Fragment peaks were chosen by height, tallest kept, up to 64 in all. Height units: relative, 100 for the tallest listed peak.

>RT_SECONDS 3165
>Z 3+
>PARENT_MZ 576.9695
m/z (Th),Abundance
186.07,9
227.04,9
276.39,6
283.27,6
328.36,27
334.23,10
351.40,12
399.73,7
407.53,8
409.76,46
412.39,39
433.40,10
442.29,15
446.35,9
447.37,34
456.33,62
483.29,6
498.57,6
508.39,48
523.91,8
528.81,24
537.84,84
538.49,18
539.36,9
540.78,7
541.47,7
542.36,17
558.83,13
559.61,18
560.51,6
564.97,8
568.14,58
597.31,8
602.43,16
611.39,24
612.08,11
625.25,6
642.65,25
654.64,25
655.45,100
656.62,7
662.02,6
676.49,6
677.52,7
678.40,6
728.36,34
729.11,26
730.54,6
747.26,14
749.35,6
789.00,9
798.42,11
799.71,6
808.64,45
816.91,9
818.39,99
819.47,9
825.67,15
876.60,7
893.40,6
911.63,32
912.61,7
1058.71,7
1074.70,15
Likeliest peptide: ITHPVYSLYFPEEK[Label:13C(6)]
Match confidence: 0.90
Elemental formula: C77[13C]6H119N17O23 | Calculated monoisotopic mass: 1727.8866 Da | Mass error: +0.0 ppm | Cleavages seen: 6 of 13 | Protein: Translocation protein SEC63 homolog (Sec63, Q8VHE0) | Residues: 634-647 | Organism: Mus musculus | Order not shown by the fragments: T2-S7, P11-E13
Peaks accounted for:
508.39: y4
655.45: y5
328.36: y5^2
818.39: y6
409.76: y6^2
808.64: y13^2
798.42: b7
399.73: b7^2
911.63: b8
456.33: b8^2
1074.70: b9
537.84: b9^2
611.39: b10^2
789.00: b13^2
334.23: b3-H2O
447.37: b8-H2O^2
528.81: b9-H2O^2
602.43: b10-H2O^2
656.62: y5 iso1
819.47: y6 iso1
912.61: b8 iso1

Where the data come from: Species: Mus musculus. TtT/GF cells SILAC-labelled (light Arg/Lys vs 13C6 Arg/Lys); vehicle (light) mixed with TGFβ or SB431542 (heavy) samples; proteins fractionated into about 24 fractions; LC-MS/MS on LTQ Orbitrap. Conditions of this sample: strain: TtT/GF; material: cultured cells; silac mix: vehicle (light) and TGFβ (heavy); fraction: fraction 9. Protein cleavage by trypsin. Analysis was carried out on LTQ Orbitrap. Fragment m/z values are accurate only to about 0.5.